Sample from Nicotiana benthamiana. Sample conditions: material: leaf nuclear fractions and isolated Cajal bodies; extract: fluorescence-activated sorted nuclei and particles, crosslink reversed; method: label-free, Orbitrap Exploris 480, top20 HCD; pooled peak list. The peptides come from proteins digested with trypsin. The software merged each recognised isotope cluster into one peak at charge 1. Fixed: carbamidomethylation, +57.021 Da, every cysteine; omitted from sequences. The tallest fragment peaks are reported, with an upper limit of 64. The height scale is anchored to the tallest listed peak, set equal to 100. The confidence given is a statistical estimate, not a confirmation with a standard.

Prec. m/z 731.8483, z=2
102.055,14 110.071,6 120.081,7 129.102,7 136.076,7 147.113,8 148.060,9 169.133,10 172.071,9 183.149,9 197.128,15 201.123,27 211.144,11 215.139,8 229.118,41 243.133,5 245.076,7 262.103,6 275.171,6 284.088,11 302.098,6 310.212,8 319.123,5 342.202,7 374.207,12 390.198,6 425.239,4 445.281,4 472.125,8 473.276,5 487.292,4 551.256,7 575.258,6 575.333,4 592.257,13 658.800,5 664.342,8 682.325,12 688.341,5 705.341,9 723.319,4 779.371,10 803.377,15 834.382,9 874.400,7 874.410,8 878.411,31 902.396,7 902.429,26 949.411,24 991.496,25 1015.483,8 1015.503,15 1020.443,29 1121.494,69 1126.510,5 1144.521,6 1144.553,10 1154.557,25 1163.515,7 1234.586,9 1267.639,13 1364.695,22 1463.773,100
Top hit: DLITADELSDDGAK (0.99)
PTMs: none; Theoretical neutral mass: 1461.6835 Da; Matched intensity: 33%; Backbone bonds with an ion: 10 of 13; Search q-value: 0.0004; Order not fixed by the main ion series: D1-L2, S9-D10, G12-A13
Fragment assignments: 102.055 imm(E), 129.102 y1-H2O, 147.113 y1, 201.123 a2, 229.118 b2, 275.171 y3, 342.202 b3, 390.198 y4, 425.239 b4-H2O, 592.257 y6, 705.341 y7, 834.382 y8, 949.411 y9, 1020.443 y10, 1121.494 y11, 1234.586 y12